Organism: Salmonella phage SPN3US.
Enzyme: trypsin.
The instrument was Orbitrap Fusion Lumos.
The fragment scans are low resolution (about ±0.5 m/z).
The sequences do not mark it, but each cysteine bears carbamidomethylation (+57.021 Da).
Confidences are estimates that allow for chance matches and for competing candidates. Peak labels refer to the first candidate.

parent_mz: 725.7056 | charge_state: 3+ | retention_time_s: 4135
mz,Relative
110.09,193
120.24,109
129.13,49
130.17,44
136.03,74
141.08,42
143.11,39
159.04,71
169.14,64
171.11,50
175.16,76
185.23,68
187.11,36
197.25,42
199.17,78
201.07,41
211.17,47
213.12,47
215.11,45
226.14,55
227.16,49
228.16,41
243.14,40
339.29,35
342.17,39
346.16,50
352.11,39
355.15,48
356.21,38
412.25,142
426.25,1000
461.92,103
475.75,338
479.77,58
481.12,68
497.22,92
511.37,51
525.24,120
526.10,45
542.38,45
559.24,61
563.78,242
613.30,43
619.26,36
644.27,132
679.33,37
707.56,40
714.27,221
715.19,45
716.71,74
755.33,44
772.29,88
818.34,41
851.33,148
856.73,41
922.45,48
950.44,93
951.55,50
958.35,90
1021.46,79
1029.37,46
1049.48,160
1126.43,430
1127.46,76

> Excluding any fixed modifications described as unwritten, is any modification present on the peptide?
None.

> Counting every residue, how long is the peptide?
It contains 17 residues.

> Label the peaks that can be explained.
175.16 y1 +R
497.22 y4 +GHQ
644.27 y5 +F
772.29 y6 +Q
958.35 y7 +W
479.77 y7(2+)
1029.37 y8 +A
1126.43 y9 +P
563.78 y9(2+)
613.30 y10(2+) +V
714.27 b5
851.33 b6 +H
426.25 b6(2+)
950.44 b7 +V
475.75 b7(2+)
1049.48 b8 +V
525.24 b8(2+)
755.33 y6-NH3
129.13 a1
922.45 a7
110.09 imm. H
159.04 imm. W
715.19 b5 M+1
951.55 b7 M+1
1127.46 y9 M+1

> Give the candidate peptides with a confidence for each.
RIEWEHVVPAWQFGHQR
ID confidence: 99%
Lower-ranked matches: none

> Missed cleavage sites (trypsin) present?
1 missed: after R1.

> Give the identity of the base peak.
The ion b6(2+) gives the peak at m/z 426.25; it corresponds to the first 6 residues (RIEWEH), charge 2+.